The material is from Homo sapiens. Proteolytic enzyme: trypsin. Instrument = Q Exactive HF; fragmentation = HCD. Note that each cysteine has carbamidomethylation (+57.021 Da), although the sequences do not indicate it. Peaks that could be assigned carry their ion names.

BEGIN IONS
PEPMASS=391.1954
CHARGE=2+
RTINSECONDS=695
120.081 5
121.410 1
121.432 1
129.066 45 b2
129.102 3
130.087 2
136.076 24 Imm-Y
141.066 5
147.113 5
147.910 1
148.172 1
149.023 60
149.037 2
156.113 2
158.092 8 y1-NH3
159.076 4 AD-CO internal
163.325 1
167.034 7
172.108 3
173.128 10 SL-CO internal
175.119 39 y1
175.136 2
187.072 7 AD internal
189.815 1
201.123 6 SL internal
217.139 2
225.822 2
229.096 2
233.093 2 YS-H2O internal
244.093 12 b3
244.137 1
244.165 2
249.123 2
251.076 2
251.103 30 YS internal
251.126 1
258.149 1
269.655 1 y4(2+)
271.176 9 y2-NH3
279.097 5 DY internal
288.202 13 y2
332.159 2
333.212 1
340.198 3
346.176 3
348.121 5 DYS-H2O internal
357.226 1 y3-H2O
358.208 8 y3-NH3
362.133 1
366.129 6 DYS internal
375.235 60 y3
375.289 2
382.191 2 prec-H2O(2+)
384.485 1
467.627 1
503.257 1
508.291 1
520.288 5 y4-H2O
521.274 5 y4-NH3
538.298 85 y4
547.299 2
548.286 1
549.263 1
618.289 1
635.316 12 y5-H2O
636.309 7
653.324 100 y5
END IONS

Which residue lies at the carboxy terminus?
Arginine, R.

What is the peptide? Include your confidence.
GADYSLR
Certainty: very high